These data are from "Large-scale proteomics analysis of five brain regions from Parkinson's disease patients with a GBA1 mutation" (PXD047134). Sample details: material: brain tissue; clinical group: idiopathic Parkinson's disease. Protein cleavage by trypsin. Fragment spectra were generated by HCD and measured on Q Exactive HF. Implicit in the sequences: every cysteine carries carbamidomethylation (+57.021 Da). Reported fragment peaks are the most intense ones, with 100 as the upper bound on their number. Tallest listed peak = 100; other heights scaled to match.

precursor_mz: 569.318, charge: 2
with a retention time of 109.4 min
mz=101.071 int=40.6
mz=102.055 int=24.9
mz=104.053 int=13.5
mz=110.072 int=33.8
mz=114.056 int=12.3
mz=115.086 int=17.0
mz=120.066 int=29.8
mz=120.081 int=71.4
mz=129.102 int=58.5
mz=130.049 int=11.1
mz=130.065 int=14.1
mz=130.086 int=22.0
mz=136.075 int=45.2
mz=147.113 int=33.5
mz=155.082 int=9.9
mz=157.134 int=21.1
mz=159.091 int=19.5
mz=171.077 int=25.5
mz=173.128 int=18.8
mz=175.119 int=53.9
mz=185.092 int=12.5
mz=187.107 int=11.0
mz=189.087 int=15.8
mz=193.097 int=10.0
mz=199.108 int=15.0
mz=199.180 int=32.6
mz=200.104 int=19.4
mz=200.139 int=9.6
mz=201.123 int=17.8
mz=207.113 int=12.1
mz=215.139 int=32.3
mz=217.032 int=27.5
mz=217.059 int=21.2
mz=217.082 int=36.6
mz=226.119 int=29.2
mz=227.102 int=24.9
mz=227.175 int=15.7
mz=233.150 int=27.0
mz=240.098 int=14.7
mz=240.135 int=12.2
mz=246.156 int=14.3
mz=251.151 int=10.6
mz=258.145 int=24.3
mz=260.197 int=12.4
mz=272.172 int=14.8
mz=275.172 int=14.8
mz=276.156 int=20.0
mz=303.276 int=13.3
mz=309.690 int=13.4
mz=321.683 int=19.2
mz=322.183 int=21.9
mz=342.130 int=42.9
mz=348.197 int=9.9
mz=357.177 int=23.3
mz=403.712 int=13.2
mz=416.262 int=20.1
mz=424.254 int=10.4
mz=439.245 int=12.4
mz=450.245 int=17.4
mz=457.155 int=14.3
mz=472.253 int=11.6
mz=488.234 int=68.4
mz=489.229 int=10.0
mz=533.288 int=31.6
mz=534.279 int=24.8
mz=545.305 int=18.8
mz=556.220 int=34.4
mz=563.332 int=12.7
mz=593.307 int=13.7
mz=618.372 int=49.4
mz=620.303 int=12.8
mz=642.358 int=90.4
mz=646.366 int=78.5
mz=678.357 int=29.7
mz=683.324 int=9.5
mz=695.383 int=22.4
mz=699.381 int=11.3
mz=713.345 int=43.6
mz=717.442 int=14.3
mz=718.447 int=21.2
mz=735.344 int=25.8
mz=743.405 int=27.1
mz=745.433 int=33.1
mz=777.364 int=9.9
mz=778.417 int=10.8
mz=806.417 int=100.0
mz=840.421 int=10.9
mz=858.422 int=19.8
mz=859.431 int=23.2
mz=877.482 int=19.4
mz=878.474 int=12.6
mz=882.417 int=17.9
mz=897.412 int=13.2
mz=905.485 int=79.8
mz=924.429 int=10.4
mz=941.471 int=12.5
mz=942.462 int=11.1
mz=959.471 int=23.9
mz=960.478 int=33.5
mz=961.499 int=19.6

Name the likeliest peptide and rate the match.
AQLHLDQVLT, 99%

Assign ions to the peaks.
b7 at 806.417, b8 at 905.485, imm(Q) at 101.071, imm(H) at 110.072, y2-H2O at 215.139, y1 at 120.066, b6 at 678.357, y2 at 233.150, y1-H2O at 102.055, b2 at 200.104, b4 at 450.245, b7(2+) at 403.712, b5 at 563.332, a7 at 778.417